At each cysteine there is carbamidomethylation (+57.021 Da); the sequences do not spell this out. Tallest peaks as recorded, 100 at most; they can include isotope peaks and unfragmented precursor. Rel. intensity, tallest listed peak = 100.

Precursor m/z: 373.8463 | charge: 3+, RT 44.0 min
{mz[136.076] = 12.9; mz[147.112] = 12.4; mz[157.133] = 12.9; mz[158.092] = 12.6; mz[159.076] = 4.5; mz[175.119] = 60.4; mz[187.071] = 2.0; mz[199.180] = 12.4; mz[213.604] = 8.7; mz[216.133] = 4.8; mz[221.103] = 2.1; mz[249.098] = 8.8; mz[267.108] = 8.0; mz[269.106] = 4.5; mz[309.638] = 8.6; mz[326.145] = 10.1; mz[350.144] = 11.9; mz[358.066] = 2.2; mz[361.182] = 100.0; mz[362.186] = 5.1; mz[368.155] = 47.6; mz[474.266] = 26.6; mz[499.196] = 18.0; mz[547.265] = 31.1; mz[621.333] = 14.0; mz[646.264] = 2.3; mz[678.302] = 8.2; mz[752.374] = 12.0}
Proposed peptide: TEHMFLGER
Match confidence: high, 98%
Calculated monoisotopic mass: 1118.5179 Da; Error: -0.7 ppm; Matched intensity: 73%; Bonds covered: 5 of 8; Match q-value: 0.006; Residues the ladder does not order: T1-H3, G7-E8
Ion assignments: y3 at 361.182; y1 at 175.119; b3 at 368.155; y4 at 474.266; b4 at 499.196; y5 at 621.333; y1-NH3 at 158.092; y6 at 752.374; b3-H2O at 350.144; EH-H2O internal at 249.098; EH internal at 267.108; y3 M+1 at 362.186; GE-CO internal at 159.076; HM internal at 269.106; b5 at 646.264; GE internal at 187.071

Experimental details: Digestion: trypsin. Note that the instrument was Q Exactive.